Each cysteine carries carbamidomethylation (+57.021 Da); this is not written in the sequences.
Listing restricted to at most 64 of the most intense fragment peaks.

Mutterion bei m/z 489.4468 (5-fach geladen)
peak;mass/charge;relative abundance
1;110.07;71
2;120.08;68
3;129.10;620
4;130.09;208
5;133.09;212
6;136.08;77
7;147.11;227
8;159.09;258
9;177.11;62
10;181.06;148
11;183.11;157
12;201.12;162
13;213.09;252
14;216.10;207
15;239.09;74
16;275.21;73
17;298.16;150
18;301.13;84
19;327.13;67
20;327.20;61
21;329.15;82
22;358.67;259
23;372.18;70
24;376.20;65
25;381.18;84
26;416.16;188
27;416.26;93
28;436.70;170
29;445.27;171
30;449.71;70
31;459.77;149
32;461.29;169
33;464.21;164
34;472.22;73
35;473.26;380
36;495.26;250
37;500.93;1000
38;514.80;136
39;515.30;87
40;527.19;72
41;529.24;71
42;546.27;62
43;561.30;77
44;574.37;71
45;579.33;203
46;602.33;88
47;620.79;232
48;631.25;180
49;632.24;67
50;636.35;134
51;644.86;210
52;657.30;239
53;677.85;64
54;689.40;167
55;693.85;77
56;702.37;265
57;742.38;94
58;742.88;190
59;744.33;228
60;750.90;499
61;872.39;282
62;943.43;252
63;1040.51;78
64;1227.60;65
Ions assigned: y1 147.11; y2 275.21; y3 461.29; y4 574.37; y5 689.40; y7 2+ 459.77; y10 2+ 644.86; y11 2+ 702.37; y12 2+ 750.90; y12 3+ 500.93; b2 216.10; b5 631.25; b6 744.33; b7 872.39; b7 2+ 436.70; b8 943.43; b8 2+ 472.22; y1-H2O 129.10; y1-NH3 130.09; y8-H2O 2+ 514.80; y8-NH3 2+ 515.30; y9-NH3 2+ 579.33; y10-NH3 2+ 636.35; y11-NH3 2+ 693.85; y12-NH3 2+ 742.38; PD internal 213.09; YH internal 301.13; PDN internal 327.13; YHD internal 416.16; YHDL internal 529.24; immonium H 110.07; immonium Y 136.08; immonium W 159.09
Leading candidate: SQYHDLQAPDNQQTKDIWKK, probability 99%
Backbone bonds with an ion: 13 of 19
From protein: SH2 domain-containing protein 4A (SH2D4A, Q9H788)
Location: 129-148
Taxon: Homo sapiens
Observed mass: 2442.198 Da

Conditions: The material is from Homo sapiens. Digest: trypsin. Frag. method: HCD.